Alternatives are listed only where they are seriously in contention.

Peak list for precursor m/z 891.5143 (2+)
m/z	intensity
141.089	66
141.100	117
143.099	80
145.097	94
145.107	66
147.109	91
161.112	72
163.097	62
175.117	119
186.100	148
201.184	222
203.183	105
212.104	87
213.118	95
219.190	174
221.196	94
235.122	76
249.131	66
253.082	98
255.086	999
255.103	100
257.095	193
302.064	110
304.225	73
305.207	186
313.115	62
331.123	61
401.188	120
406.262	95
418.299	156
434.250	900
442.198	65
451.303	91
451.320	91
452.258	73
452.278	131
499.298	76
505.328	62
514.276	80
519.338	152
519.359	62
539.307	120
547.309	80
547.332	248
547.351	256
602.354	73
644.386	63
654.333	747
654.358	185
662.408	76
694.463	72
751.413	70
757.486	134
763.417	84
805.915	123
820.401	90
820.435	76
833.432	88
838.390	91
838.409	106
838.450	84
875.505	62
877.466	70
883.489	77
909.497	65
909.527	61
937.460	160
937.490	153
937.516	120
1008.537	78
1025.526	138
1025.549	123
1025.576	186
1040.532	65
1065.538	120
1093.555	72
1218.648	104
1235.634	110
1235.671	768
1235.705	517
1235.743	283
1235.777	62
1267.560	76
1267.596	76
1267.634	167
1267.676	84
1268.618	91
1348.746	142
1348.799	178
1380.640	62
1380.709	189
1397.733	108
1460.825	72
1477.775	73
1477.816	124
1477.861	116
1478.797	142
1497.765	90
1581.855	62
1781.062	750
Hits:
1. (+304.21)-EIPLPHEFLLNR [toss-up]
2. (+304.21)-EIPLPHEFILNR [toss-up]
Peak annotations (top candidate):
175.117: y1
662.408: y5
1025.549: y8
1235.705: y10
1348.799: y11
434.250: b1
547.332: b2
644.386: b3
757.486: b4
1267.676: b8
1008.537: y8-NH3
1218.648: y10-NH3
406.262: a1
519.338: a2

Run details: Sample species: Arachis hypogaea. Sample conditions: run type: fraction series; material: shell; extract: high-pH reversed-phase peptide fraction; itraq channels: mixed treatment conditions. The proteins underwent trypsin digestion. Data were collected on TripleTOF 5600.